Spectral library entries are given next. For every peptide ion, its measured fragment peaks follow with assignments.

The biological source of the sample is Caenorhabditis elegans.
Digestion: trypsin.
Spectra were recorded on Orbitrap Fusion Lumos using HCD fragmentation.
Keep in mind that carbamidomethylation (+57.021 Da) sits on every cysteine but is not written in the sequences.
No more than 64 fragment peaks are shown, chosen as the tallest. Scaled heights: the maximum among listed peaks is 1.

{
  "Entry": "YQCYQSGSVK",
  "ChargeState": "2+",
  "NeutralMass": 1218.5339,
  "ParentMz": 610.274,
  "ms2": [[115.708, 0.012], [120.081, 0.013], [121.261, 0.012], [129.102, 0.012, "y1-H2O"], [136.076, 0.196, "immonium Y"], [147.113, 0.020, "y1"], [167.056, 0.043], [178.249, 0.048], [181.098, 0.151], [184.483, 0.019], [206.295, 0.017], [239.096, 0.242], [268.979, 0.021], [272.069, 0.026], [275.103, 0.049, "b2-NH3"], [285.010, 0.051], [292.130, 0.118, "b2"], [299.063, 0.209], [303.023, 0.032], [355.072, 1.000], [373.082, 0.180], [390.236, 0.047, "y4"], [415.041, 0.112], [418.997, 0.092], [452.161, 0.050, "b3"], [477.268, 0.086, "y5"], [489.056, 0.037], [519.742, 0.115, "y9-H2O^2+"], [520.235, 0.025, "y9-NH3^2+"], [578.294, 0.025], [588.303, 0.025, "y6-NH3"], [592.755, 0.043], [605.327, 0.064, "y6"], [618.308, 0.036], [768.394, 0.149, "y7"], [928.425, 0.394, "y8"], [971.551, 0.056], [1039.452, 0.082, "y9-NH3"], [1057.485, 0.022]]
}
P(correct): 99%

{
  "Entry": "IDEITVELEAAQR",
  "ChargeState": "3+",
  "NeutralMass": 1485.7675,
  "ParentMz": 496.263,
  "ms2": [[120.081, 0.027], [129.102, 0.028], [147.113, 0.027], [173.129, 0.059], [175.119, 0.184, "y1"], [178.251, 0.022], [183.113, 0.038], [187.611, 0.031, "y3^2+"], [197.129, 0.103, "internal IT-H2O"], [200.103, 0.024, "internal AQ"], [201.124, 0.136, "a2"], [215.140, 0.192, "internal IT"], [217.081, 0.031, "internal DE-CO"], [225.124, 0.044, "internal EI-H2O"], [226.120, 0.028], [229.119, 0.183, "b2"], [243.135, 0.143, "internal EI"], [245.078, 0.137, "internal DE"], [269.132, 0.028], [286.152, 0.083, "y2-NH3"], [296.198, 0.036], [303.179, 0.142, "y2"], [308.161, 0.022], [312.157, 0.059], [326.173, 0.052], [330.168, 0.077, "a3"], [340.157, 0.045], [344.189, 0.053], [354.171, 0.040], [357.190, 0.059, "y3-NH3"], [358.162, 0.317, "b3"], [374.217, 0.399, "y3"], [425.241, 0.071], [427.182, 0.023], [428.227, 0.038, "y4-NH3"], [441.200, 0.228], [443.251, 0.077, "a4"], [445.254, 1.000, "y4"], [459.210, 0.110, "internal DEIT"], [471.247, 0.079, "b4"], [487.206, 0.025], [536.270, 0.022], [540.269, 0.204], [554.285, 0.169, "b5-H2O"], [556.288, 0.154, "y5-H2O"], [557.277, 0.045], [558.280, 0.076], [572.296, 0.126, "b5"], [574.297, 0.932, "y5"], [626.333, 0.057], [638.339, 0.026], [653.352, 0.121, "b6-H2O"], [669.315, 0.075], [671.360, 0.057, "b6"], [676.417, 0.031], [683.324, 0.028], [687.380, 0.536, "y6"], [782.396, 0.095, "b7-H2O"], [798.412, 0.118, "y7-H2O"], [800.408, 0.101, "b7"], [816.425, 0.284, "y7"], [895.482, 0.034, "b8-H2O"], [915.494, 0.064, "y8"], [1016.543, 0.074, "y9"]]
}
P(correct): 99%

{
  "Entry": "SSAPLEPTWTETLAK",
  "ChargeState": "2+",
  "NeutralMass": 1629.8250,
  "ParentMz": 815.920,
  "ms2": [[116.280, 0.028], [129.103, 0.036, "y1-H2O"], [147.113, 0.028, "y1"], [157.061, 0.043, "b2-H2O"], [159.091, 0.023, "immonium W"], [169.098, 0.034, "internal AP"], [183.149, 0.293, "internal PL-CO"], [199.108, 0.023, "internal PT"], [211.145, 0.319, "internal PL"], [218.150, 0.051, "y2"], [228.098, 0.100, "b3-H2O"], [228.172, 0.025], [238.119, 0.027], [243.135, 0.023, "internal LE"], [254.114, 0.048], [282.183, 0.032, "internal APL"], [312.193, 0.054], [340.188, 0.370, "internal PLE"], [343.161, 0.046, "b4"], [367.178, 0.033], [383.230, 0.026], [411.225, 0.059, "internal APLE"], [427.220, 0.037], [432.284, 0.092, "y4"], [468.225, 0.046], [480.250, 0.024], [486.242, 0.024], [523.781, 0.043, "y9^2+"], [549.268, 0.026], [557.295, 0.032], [561.330, 0.046, "y5"], [567.278, 0.042, "b6-H2O"], [597.271, 0.046], [615.278, 0.050, "internal PTWTE"], [662.374, 0.111, "y6"], [680.312, 0.024], [684.359, 0.035], [684.872, 0.023], [693.372, 0.086, "y12^2+"], [693.874, 0.095, "y12^2+ isotope"], [698.317, 0.077], [699.331, 0.027], [701.366, 0.043], [716.330, 0.036, "internal PTWTET"], [793.393, 0.029], [811.401, 0.059], [812.393, 0.027], [829.414, 0.028], [830.419, 0.031], [848.450, 0.057, "y7"], [882.433, 0.030], [900.452, 0.035], [949.503, 0.060, "y8"], [1028.549, 0.045, "y9-H2O"], [1029.528, 0.040, "y9-NH3"], [1046.555, 1.000, "y9"], [1046.810, 0.032], [1148.616, 0.030], [1157.586, 0.081, "y10-H2O"], [1175.599, 0.252, "y10"], [1277.653, 0.028], [1288.686, 0.089, "y11"], [1385.735, 0.104, "y12"], [1386.743, 0.108, "y12 isotope"]]
}
P(correct): 99%

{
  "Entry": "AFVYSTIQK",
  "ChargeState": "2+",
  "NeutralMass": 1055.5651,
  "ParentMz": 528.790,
  "ms2": [[120.081, 0.198, "immonium F"], [129.103, 0.166, "y1-H2O"], [130.087, 0.070, "y1-NH3"], [136.076, 0.216, "immonium Y"], [147.114, 0.172, "y1"], [147.300, 0.054], [156.077, 0.080], [171.349, 0.053], [175.119, 0.097], [178.239, 0.072], [183.114, 0.149], [191.119, 0.629, "a2"], [199.146, 0.124], [201.124, 0.258], [207.113, 0.067], [215.668, 0.063], [217.120, 0.579], [219.114, 0.603, "b2"], [219.150, 0.110], [225.178, 0.055], [229.120, 0.397], [233.026, 0.049], [235.145, 0.088], [257.162, 0.081, "y2-H2O"], [258.147, 0.066, "y2-NH3"], [263.139, 0.052], [275.174, 0.149, "y2"], [292.132, 0.111], [310.179, 0.165], [318.182, 0.103, "b3"], [326.173, 0.067], [330.205, 0.118], [334.143, 0.099], [343.203, 0.055, "internal TIQ"], [355.994, 0.064], [366.211, 0.064], [367.200, 0.283], [374.254, 0.106], [385.257, 0.088], [388.261, 0.125, "y3"], [484.322, 0.085], [489.284, 0.148], [496.245, 0.107], [576.339, 0.324, "y5"], [604.303, 0.066], [618.324, 0.263], [643.316, 0.190], [651.330, 0.144], [676.339, 0.064], [703.294, 0.073], [730.361, 0.094], [731.408, 0.200], [739.404, 0.709, "y6"], [757.353, 0.177], [764.427, 0.069], [765.417, 0.081], [822.398, 0.062], [828.399, 0.746], [830.439, 0.066], [838.472, 0.468, "y7"], [925.420, 0.066], [926.406, 0.070], [935.140, 0.060], [943.423, 1.000]]
}
P(correct): 99%

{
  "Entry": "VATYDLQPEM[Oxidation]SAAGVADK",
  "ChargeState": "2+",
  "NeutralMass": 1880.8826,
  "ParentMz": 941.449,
  "ms2": [[136.076, 0.045, "immonium Y"], [171.113, 0.089, "b2"], [178.236, 0.063], [178.253, 0.072], [201.124, 0.055, "internal DL-CO"], [227.102, 0.046, "internal PE"], [228.135, 0.053, "internal AGV"], [229.118, 0.047, "internal DL"], [237.125, 0.120, "internal TY-CO"], [242.150, 0.054, "internal LQ"], [254.150, 0.177, "b3-H2O"], [262.141, 0.089, "y2"], [265.119, 0.082, "internal TY"], [272.161, 0.182, "b3"], [279.100, 0.085, "internal YD"], [280.481, 0.045], [333.179, 0.234, "y3"], [362.136, 0.066, "internal TYD-H2O"], [374.138, 0.077, "internal PEM[Oxidation]"], [380.147, 0.338, "internal TYD"], [389.221, 0.068], [392.184, 0.081, "internal YDL"], [433.179, 0.044], [451.186, 0.096, "internal ATYD"], [486.228, 0.046], [489.271, 0.157, "y5"], [493.236, 0.090], [532.243, 0.115, "b5-H2O"], [546.258, 0.135, "y11^2+"], [550.253, 0.136, "b5"], [560.304, 0.171, "y6"], [561.318, 0.048], [564.270, 0.087], [588.304, 0.053], [603.261, 0.052], [631.348, 0.093, "y7"], [635.343, 0.048, "a6"], [645.328, 0.105, "b6-H2O"], [660.276, 0.070], [663.339, 0.059, "b6"], [695.345, 0.050], [718.372, 0.114, "y8"], [731.338, 0.054], [759.332, 0.105], [773.383, 0.052, "b7-H2O"], [791.392, 0.059, "b7"], [801.415, 0.064, "y9-CH4SO"], [865.407, 0.088, "y9"], [903.606, 0.046], [945.403, 0.051], [1027.507, 0.854, "y11-CH4SO"], [1073.492, 0.062, "y11-H2O"], [1091.507, 1.000, "y11"], [1137.553, 0.078], [1138.543, 0.157], [1201.566, 0.048, "y12-H2O"], [1202.541, 0.145, "y12-NH3"], [1219.581, 0.076, "y12"], [1268.662, 0.080, "y13-CH4SO"], [1332.660, 0.080, "y13"], [1377.530, 0.047], [1383.699, 0.061], [1448.673, 0.051], [1491.558, 0.057]]
}
P(correct): 99%

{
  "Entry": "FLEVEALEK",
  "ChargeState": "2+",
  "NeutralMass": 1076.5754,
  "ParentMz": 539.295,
  "ms2": [[110.072, 0.061], [120.073, 0.044], [120.081, 0.395, "immonium F"], [129.103, 0.151, "y1-H2O"], [136.076, 0.132], [147.113, 0.077, "y1"], [157.134, 0.079, "internal AL-CO"], [169.134, 0.042], [175.120, 0.094], [178.252, 0.059], [182.083, 0.057], [183.151, 0.060], [185.130, 0.047, "internal AL"], [197.130, 0.049], [201.125, 0.081, "internal EV-CO"], [215.140, 0.165, "internal LE-CO"], [225.126, 0.045, "internal LE-H2O"], [227.176, 0.045], [229.118, 0.049, "internal EV"], [233.166, 0.793, "a2"], [235.117, 0.042], [242.151, 0.040], [243.135, 0.140, "internal LE"], [261.130, 0.064], [261.161, 0.265, "b2"], [270.180, 0.040], [276.157, 0.047, "y2"], [288.204, 0.057], [297.121, 0.169], [298.215, 0.070], [300.160, 0.045], [309.157, 0.055], [313.188, 0.074], [314.174, 0.058, "internal EAL"], [340.155, 0.070], [341.219, 0.074], [367.105, 0.047], [389.242, 0.093, "y3"], [390.206, 0.058, "b3"], [396.276, 0.042], [411.191, 0.076], [415.237, 0.043], [426.272, 0.062], [429.197, 0.079, "internal EVEA"], [437.253, 0.155], [440.287, 0.053], [444.190, 0.102], [460.280, 0.159, "y4"], [520.319, 0.080], [521.313, 0.048], [542.286, 0.083], [543.269, 0.055], [589.321, 0.157, "y5"], [618.329, 0.051], [675.363, 0.062], [688.391, 0.262, "y6"], [763.385, 0.044], [771.476, 0.101], [799.426, 0.131, "y7-H2O"], [814.373, 0.083], [817.435, 1.000, "y7"], [835.483, 0.085], [930.515, 0.238, "y8"], [979.506, 0.080]]
}
P(correct): 99%